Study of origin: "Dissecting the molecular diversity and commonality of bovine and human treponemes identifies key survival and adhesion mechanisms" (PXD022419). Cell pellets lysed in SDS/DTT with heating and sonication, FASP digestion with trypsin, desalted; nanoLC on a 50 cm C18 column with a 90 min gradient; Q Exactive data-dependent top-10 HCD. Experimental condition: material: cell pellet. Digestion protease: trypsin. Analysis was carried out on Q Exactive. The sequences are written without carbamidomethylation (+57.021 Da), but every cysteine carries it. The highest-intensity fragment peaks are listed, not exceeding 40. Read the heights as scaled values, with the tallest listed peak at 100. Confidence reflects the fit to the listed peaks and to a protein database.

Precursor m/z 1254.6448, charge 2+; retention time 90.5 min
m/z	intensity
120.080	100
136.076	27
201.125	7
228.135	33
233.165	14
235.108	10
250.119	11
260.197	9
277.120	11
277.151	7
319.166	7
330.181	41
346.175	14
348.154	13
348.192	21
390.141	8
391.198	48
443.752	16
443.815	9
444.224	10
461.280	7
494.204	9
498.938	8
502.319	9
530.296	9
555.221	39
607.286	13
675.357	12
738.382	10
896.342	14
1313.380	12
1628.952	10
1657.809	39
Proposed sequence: LSFINYIPYSMTSNDIFEILK, probability 90%
Modifications: none; Calculated monoisotopic mass: 2507.2658 Da; Precursor error: +3.7 ppm; Intensity explained: 63%; Cleavages seen: 7 of 20; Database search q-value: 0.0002; Source protein: Alcohol dehydrogenase, iron-dependent (FUT82_01120, A0A0B7GWS6); Neutral mass: 2507.275 Da
Peak assignments:
imm F	120.08
int(INY)	391.20
b3-18	330.18
y14	1657.81
int(IN)	228.14
imm Y	136.08
b3	348.19
int(PYS)	348.15
int(FE)	277.12
int(SF)	235.11
b6	738.38
y2	260.20
y4	502.32
b4	461.28
b2	201.13